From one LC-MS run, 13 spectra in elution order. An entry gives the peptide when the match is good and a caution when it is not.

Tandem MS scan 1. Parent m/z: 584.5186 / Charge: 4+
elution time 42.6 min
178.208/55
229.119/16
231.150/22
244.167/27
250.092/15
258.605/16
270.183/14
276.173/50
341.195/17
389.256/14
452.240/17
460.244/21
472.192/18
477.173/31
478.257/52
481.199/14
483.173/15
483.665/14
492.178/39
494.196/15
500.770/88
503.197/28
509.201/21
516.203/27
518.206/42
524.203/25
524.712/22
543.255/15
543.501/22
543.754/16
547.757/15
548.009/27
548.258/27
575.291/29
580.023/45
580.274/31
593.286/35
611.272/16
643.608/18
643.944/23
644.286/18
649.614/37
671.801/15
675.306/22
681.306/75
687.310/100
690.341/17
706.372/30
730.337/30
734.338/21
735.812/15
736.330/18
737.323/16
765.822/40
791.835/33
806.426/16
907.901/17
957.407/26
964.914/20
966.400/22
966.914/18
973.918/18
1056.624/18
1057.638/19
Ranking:
1) FKLDDDLEHQGGHVLDHGHK and a calcium ion in place of two protons (+37.947 Da), position not fixed by the fragments (tentative)
Peak identities: 276.17 b2 | 341.20 y3 | 389.26 b3 | 460.24 y4-H2O | 478.26 y4 | 547.76 y19++++ | 548.01 y19++++ 13C | 548.26 y19++++ 13C2 | 580.02 prec-H2O++++ | 580.27 prec-NH3++++ | 593.29 y5 | 611.27 y16+++ | 649.61 y17+++ | 687.31 y18+++ | 706.37 y6 | 734.34 b6 | 765.82 b13++ | 964.91 y17-H2O++ | 973.92 y17++

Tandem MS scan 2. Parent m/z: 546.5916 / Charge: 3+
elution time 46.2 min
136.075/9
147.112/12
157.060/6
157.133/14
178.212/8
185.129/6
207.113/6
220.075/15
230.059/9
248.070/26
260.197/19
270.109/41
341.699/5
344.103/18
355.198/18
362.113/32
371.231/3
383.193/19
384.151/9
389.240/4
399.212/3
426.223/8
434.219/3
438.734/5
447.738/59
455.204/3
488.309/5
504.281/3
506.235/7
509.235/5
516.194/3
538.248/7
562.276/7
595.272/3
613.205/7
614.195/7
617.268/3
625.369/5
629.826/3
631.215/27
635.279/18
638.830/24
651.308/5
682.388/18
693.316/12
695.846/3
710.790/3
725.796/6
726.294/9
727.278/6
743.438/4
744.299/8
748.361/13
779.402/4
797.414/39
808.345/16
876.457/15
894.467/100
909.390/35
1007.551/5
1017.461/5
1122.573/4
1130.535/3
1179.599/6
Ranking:
1) C[Carbamidomethyl]SNPGDLPN[Deamidated]GHVEIK (firm)
Bonds covered: 13 of 14 | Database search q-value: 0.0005
Peak identities: 147.11 y1 | 220.08 a2 | 230.06 b2-H2O | 248.07 b2 | 260.20 y2 | 270.11 int(PGD) | 341.70 y6++ | 344.10 b3-H2O | 362.11 b3 | 371.23 y3-H2O | 383.19 int(PGDL) | 384.15 int(NPGD) | 389.24 y3 | 399.21 y7++ | 426.22 y12+++ | 438.73 y8-H2O++ | 447.74 y8++ | 488.31 y4 | 504.28 y9++ | 506.24 int(PN[Deamidated]GHV) | 595.27 int(PGDLPN[Deamidated]) | 613.21 b6-H2O | 625.37 y5 | 629.83 y12-H2O++ | 631.22 b6 | 635.28 int(PN[Deamidated]GHVE) | 638.83 y12++ | 682.39 y6 | 695.85 y13++ | 726.29 b7-H2O | 727.28 b7-NH3 | 744.30 b7 | 779.40 y7-H2O | 797.41 y7 | 876.46 y8-H2O | 894.47 y8 | 1007.55 y9 | 1122.57 y10 | 1179.60 y11

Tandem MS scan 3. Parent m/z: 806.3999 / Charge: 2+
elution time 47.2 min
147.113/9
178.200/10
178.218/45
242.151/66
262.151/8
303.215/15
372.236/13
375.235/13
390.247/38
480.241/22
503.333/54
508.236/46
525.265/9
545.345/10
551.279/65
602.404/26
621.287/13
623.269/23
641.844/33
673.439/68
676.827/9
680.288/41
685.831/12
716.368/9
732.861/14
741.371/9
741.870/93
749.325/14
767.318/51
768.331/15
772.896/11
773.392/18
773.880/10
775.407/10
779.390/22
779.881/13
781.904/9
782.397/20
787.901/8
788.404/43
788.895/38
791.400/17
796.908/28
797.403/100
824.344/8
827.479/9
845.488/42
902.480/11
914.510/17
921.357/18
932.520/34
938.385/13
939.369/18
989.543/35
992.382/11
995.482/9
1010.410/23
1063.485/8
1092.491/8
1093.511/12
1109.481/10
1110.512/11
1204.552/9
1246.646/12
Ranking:
1) IQIEDGSGDAVLSRK, carrying an aluminium ion in place of three protons (+23.958 Da) at an undetermined site (good)
Peak identities: 147.11 y1 | 242.15 b2 | 303.22 y2 | 372.24 y3-H2O | 390.25 y3 | 480.24 a4 | 503.33 y4 | 508.24 b4 | 602.40 y5 | 623.27 b5 | 673.44 y6 | 676.83 y13-H2O++ | 680.29 b6 | 685.83 y13++ | 767.32 b7 | 797.40 prec-H2O++ | 824.34 b8 | 827.48 y8-H2O | 845.49 y8 | 914.51 y9-H2O | 921.36 b9-H2O | 932.52 y9 | 939.37 b9 | 989.54 y10 | 1010.41 b10 | 1109.48 b11 | 1204.55 b12-H2O

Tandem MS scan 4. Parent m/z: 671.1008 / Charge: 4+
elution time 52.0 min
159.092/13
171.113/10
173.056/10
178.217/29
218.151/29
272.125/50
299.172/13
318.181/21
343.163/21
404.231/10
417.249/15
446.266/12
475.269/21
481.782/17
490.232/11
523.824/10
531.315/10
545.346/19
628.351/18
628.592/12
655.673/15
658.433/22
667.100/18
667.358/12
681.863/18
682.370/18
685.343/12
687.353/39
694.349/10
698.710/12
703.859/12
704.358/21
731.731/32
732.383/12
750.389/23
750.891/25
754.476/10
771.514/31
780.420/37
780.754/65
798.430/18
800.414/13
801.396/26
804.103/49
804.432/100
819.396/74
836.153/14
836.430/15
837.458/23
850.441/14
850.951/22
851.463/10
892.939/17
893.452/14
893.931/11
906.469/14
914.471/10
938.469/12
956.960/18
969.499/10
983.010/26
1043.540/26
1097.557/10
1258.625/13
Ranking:
1) GDVAFVKHQTVLQNTGGKNPDAWAK (fair)
Peak identities: 159.09 imm(W) | 173.06 b2 | 218.15 y2 | 272.13 b3 | 318.18 int(VAF) | 343.16 b4 | 404.23 y3 | 417.25 int(VAFV) | 475.27 y4 | 490.23 b5 | 655.67 y18+++ | 685.34 y13-NH3++ | 687.35 y6 | 750.39 y14++ | 750.89 y14++ 13C | 780.42 y21+++ | 780.75 y21+++ 13C | 801.40 y7 | 804.10 y22+++ | 804.43 y22+++ 13C | 850.44 y16++ | 850.95 y16++ 13C | 914.47 y17++ | 969.50 y9-NH3 | 983.01 y18++ | 1043.54 y10 | 1258.63 y12

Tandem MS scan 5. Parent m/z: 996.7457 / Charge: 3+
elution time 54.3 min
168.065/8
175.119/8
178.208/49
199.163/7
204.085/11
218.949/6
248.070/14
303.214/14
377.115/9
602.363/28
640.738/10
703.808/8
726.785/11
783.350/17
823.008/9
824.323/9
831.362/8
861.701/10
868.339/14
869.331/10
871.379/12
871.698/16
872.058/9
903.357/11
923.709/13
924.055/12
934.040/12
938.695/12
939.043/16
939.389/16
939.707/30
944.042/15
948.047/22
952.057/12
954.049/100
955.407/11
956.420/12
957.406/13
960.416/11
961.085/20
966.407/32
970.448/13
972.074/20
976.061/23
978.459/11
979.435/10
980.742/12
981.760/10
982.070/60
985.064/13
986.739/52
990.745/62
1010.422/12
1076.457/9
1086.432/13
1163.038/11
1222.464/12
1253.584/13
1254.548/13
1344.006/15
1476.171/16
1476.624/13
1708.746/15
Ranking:
1) SC[Carbamidomethyl]ESNSPFPVHPGTAEC[Carbamidomethyl]C[Carbamidomethyl]TTEGLERK plus a calcium ion in place of two protons (+37.947 Da), site not determined (tentative)
Peak identities: 248.07 b2 | 303.21 y2 | 602.36 y5 | 640.74 b11++ | 868.34 b16++ | 990.75 prec-H2O+++

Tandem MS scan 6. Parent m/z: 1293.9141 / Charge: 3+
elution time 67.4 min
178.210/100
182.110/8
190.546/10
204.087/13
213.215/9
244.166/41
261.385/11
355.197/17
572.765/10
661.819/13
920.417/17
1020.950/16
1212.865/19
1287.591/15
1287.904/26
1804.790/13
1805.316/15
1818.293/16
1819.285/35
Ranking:
1) C[Carbamidomethyl]THKGRPGPQTWC[Carbamidomethyl]ATTPNFDEDQRWGYC[Carbamidomethyl]VEPK with an M+1 precursor (tentative)
Peak identities: 244.17 y2 | 355.20 y3-H2O | 661.82 y10++ | 920.42 b16++ | 1287.59 prec-H2O+++ | 1287.90 prec-NH3+++ | 1818.29 b30++

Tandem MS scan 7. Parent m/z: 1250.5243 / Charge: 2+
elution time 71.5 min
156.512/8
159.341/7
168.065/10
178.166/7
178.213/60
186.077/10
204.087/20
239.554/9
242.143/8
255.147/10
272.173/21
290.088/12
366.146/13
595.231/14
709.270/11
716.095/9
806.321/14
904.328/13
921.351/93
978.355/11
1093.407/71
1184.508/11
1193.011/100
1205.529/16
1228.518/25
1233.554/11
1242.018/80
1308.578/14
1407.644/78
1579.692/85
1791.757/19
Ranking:
1) N[Deamidated]YC[Carbamidomethyl]RNPDGDVGGPWC[Carbamidomethyl]YTTNPR (fair)
2) NYC[Carbamidomethyl]RN[Deamidated]PDGDVGGPWC[Carbamidomethyl]YTTNPR (speculative)
Protein match: Plasminogen (PLG, P12545) | Organism: Macaca mulatta
Peak identities for the leading candidate: 255.15 y2-NH3 | 272.17 y2 | 595.23 b4 | 709.27 b5 | 806.32 b6 | 904.33 b7-NH3 | 921.35 b7 | 978.36 b8 | 1093.41 b9 | 1184.51 y20-NH3++ | 1193.01 y20++ | 1233.55 y10-H2O | 1242.02 prec-NH3++ | 1308.58 y11 | 1407.64 y12 | 1579.69 y14 | 1791.76 y16

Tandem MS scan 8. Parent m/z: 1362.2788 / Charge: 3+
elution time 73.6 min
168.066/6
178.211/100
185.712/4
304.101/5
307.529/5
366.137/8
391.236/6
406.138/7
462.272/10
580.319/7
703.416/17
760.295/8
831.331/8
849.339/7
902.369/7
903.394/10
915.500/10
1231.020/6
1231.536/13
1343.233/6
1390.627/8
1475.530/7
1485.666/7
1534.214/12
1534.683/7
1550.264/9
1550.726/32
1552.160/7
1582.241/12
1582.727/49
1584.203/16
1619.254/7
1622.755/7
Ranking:
1) C[Carbamidomethyl]SGTEGSVAAPPPVAQLPDAETPSEEDC[Carbamidomethyl]M[Oxidation]FGNGKGYRGK with an M+2 precursor (tentative)
Peak identities: 406.14 b4 | 580.32 y5 | 760.30 b8-H2O | 831.33 b9-H2O | 849.34 b9 | 902.37 b10-H2O | 1231.02 y22++ | 1390.63 y12

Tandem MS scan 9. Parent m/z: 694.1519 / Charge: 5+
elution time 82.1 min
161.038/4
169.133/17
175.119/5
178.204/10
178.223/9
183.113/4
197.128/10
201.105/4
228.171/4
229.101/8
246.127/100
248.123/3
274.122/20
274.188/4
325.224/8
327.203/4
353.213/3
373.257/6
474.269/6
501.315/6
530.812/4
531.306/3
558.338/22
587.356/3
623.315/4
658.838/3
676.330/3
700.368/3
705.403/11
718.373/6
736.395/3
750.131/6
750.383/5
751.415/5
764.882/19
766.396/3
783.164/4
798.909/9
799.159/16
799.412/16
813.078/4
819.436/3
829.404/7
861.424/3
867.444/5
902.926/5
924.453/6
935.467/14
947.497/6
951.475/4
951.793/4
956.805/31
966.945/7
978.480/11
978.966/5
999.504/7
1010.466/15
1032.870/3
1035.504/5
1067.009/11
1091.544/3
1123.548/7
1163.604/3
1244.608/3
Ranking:
1) C[Carbamidomethyl]LPVKPPENGKIISGAM[Oxidation]EPDREYYFGQVVR with an M+1 precursor (good)
2) C[Carbamidomethyl]LPVKPPEN[Deamidated]GKIISGAM[Oxidation]EPDREYYFGQVVR (speculative)
Bonds covered: 18 of 29 | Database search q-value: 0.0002 | Protein match: Complement factor H (CFH, H9H3P6) | Organism: Macaca mulatta
Peak identities for the leading candidate: 169.13 int(PV-CO) | 175.12 y1 | 197.13 int(PV) | 228.17 int(VK) | 246.13 a2 | 274.12 b2 | 274.19 y2 | 325.22 int(PVK) | 327.20 int(QVV) | 373.26 y3 | 501.32 y4 | 558.34 y5 | 623.32 int(PPENGK) | 658.84 y10++ | 705.40 y6 | 764.88 y12++ | 829.40 y13++ | 902.93 y14++ | 924.45 y24+++ | 956.81 y25+++ | 966.95 y16++ | 999.50 y26+++ | 1010.47 y17++ | 1067.01 y18++ | 1091.54 y19-CH4SO++ | 1123.55 y19++

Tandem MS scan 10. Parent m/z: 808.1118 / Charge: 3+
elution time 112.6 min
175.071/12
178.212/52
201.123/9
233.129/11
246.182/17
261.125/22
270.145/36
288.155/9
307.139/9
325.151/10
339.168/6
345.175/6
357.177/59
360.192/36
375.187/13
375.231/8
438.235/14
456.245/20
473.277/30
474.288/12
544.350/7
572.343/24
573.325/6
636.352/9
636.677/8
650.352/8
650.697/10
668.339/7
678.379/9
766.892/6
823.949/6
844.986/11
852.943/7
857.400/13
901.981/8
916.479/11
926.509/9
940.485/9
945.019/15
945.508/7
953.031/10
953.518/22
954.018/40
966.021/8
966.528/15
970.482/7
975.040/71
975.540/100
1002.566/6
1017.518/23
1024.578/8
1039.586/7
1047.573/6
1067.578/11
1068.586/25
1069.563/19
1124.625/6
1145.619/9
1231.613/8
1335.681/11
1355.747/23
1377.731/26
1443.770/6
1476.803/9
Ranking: none found

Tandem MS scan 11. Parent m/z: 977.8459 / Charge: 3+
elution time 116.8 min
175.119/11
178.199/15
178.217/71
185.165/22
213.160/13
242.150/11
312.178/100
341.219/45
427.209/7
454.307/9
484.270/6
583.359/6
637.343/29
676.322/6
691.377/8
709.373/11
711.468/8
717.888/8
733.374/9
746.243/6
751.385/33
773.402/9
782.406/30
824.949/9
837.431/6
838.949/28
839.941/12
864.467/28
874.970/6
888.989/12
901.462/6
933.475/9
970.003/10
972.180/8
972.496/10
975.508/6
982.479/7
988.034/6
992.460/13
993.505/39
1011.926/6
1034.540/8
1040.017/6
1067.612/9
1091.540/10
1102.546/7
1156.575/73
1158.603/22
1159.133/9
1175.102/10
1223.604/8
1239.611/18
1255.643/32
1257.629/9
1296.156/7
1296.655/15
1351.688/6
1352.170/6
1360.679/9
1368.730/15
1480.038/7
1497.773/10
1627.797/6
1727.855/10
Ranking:
1) VLQIEKEGAVHTEELVYELNPLDHR (fair)
Peak identities: 175.12 y1 | 185.17 a2 | 213.16 b2 | 242.15 int(LQ) | 312.18 y2 | 341.22 b3 | 427.21 y3 | 454.31 b4 | 637.34 y5 | 709.37 b13-NH3++ | 717.89 b13++ | 733.37 y6-H2O | 751.39 y6 | 773.40 b14-H2O++ | 782.41 b14++ | 838.95 b15++ | 864.47 y7 | 970.00 b17++ | 972.18 prec-NH3+++ | 975.51 y8-H2O | 993.51 y8 | 1034.54 b18++ | 1067.61 b10 | 1102.55 y19-NH3++ | 1156.58 y9 | 1175.10 y20++ | 1239.61 y21++ | 1255.64 y10 | 1296.16 y22++ | 1296.66 y22++ 13C | 1351.69 y11-NH3 | 1368.73 y11 | 1497.77 y12 | 1727.86 y14

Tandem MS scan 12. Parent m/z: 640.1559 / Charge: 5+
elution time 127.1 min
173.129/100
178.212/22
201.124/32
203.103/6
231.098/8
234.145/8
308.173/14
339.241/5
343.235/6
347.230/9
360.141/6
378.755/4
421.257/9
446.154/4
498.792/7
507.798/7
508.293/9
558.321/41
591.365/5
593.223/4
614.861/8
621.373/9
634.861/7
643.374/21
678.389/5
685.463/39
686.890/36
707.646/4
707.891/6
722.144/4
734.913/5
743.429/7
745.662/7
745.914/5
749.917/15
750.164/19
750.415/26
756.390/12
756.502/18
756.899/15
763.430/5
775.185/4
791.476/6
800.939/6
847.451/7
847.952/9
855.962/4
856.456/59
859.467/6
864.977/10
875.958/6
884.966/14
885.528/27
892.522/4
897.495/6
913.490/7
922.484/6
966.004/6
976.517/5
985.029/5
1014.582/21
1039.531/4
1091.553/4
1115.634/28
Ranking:
1) TVLGHLGITKVFSN[Deamidated]GADLSGITEEAPLKLSK (firm)
Bonds covered: 23 of 30 | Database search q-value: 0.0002
Peak identities: 173.13 a2 | 201.12 b2 | 203.10 int(TE-CO) | 231.10 int(TE) | 234.15 y2 | 308.17 int(LGH) | 339.24 int(PLK) | 343.24 y6++ | 347.23 y3 | 360.14 int(TEE) | 378.76 y7++ | 421.26 int(LGHL) | 498.79 y9-H2O++ | 507.80 y9++ | 508.29 b5 | 558.32 y10++ | 614.86 y11++ | 621.37 b6 | 634.86 y12-NH3++ | 643.37 y12++ | 678.39 b7 | 685.46 y6 | 686.89 y13++ | 734.91 b14++ | 743.43 y14++ | 756.50 y7 | 763.43 b15++ | 791.48 b8 | 800.94 y15++ | 847.45 b17-H2O++ | 847.95 b17-NH3++ | 855.96 y17-H2O++ | 856.46 b17++ | 859.47 y25+++ | 864.98 y17++ | 885.53 y8 | 892.52 b9 | 913.49 y18-H2O++ | 922.48 y18++ | 966.00 y19++ | 976.52 b20-NH3++ | 985.03 b20++ | 1014.58 y9 | 1039.53 y20++ | 1115.63 y10

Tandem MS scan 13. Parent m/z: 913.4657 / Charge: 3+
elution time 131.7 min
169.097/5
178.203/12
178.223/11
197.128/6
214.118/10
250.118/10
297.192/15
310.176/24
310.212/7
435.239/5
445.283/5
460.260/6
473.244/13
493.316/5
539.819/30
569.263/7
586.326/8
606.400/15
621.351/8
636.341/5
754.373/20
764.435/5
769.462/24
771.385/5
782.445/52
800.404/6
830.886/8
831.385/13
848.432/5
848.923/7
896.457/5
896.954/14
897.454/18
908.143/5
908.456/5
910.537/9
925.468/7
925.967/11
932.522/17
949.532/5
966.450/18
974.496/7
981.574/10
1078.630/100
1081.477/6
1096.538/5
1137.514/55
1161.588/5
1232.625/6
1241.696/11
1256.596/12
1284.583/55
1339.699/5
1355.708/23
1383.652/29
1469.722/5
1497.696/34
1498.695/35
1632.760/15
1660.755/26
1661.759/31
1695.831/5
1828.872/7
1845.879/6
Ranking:
1) C[Pyro-carbamidomethyl]PFPLRPDNGFVNYPAKPVLYYK (fair)
Peak identities: 169.10 int(PA) | 197.13 int(PV) | 214.12 int(VN) | 297.19 int(PAK) | 310.18 y2 | 310.21 int(PVL) | 473.24 y3 | 493.32 int(PAKPV) | 539.82 y9++ | 569.26 b10++ | 586.33 y4 | 606.40 int(PAKPVL) | 621.35 y10++ | 636.34 int(PVLYY) | 754.37 b6 | 782.45 y6 | 830.89 b14++ | 831.39 b14++ 13C | 910.54 y7 | 966.45 b8 | 981.57 y8 | 1078.63 y9 | 1137.51 b10 | 1241.70 y10 | 1256.60 a11 | 1284.58 b11 | 1383.65 b12 | 1497.70 b13 | 1498.70 b13 13C | 1632.76 a14 | 1660.76 b14 | 1661.76 b14 13C

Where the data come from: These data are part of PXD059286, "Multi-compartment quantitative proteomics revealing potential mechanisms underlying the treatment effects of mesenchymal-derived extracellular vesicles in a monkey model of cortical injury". In terms of species, the sample is from Macaca mulatta. Aged female rhesus monkeys received a cortical injury to the hand area of primary motor cortex and were given intravenous vehicle (PBS) or mesenchymal stromal cell-derived extracellular vesicles; brain tissue, CSF and plasma proteomes were profiled over time. These runs are depleted plasma collected 14 days after injury, before the second infusion, from six monkeys. High Select depletion of abundant plasma proteins, detergent-cocktail extraction, precipitation and on-pellet trypsin digestion (SEPOD); nano-LC on 65 cm CSH C18 column, 180 min gradient, Orbitrap Fusion Lumos DDA, 240k MS1, HCD MS2 in Orbitrap. Digestion was done with trypsin. Instrument: Orbitrap Fusion Lumos; fragmentation: HCD.